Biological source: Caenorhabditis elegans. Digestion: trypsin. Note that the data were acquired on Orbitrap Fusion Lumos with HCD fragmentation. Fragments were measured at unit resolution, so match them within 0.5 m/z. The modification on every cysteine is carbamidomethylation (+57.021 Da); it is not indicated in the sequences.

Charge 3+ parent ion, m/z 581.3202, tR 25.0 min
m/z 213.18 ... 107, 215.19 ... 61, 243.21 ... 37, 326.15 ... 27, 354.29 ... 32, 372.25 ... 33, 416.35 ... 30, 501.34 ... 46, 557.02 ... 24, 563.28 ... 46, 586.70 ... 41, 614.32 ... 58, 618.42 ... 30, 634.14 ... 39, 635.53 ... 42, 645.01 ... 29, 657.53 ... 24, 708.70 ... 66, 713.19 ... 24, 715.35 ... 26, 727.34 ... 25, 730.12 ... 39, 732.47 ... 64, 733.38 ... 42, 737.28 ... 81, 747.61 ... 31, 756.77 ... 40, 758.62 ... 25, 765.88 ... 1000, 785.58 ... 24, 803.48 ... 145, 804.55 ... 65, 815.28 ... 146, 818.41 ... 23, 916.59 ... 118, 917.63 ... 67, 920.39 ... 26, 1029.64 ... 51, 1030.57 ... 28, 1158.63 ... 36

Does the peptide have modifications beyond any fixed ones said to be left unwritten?
Nope.

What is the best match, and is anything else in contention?
LVGGGAEEIIANSDRIK (prob. 0.99)

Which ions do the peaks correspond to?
{"213.18": "b2", "243.21": "y2-NH3", "416.35": "y3", "618.42": "y5", "732.47": "y6", "737.28": "y14(2+)", "765.88": "y15(2+)", "803.48": "y7", "804.55": "y7 iso1", "815.28": "y16(2+)", "916.59": "y8", "917.63": "y8 iso1", "1029.64": "y9", "1030.57": "y9 iso1", "1158.63": "y10"}